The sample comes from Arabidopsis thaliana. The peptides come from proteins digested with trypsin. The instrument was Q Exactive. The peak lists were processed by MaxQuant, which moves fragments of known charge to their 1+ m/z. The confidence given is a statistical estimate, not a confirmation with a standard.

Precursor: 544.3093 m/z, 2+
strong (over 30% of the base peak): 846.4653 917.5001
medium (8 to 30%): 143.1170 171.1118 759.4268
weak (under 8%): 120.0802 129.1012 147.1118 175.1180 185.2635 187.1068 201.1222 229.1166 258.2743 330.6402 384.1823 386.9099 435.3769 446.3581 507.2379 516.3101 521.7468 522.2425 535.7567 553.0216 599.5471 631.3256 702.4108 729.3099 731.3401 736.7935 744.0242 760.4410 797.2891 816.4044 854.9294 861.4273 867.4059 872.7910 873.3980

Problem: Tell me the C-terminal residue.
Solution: Arginine [R].

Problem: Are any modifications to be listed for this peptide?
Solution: None to report.

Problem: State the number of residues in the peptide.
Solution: 11 residues long.

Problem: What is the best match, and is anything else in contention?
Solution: AVASGSVEVIR
Posterior probability: 99%

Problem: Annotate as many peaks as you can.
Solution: a2 (143.1170) | b2 (171.1118) | y1 (175.1180) | int. SV (187.1068) | int. VE-CO (201.1222) | int. VE (229.1166) | y4 (516.3101) | y6 (702.4108) | y7 (759.4268) | y8 (846.4653) | y9 (917.5001)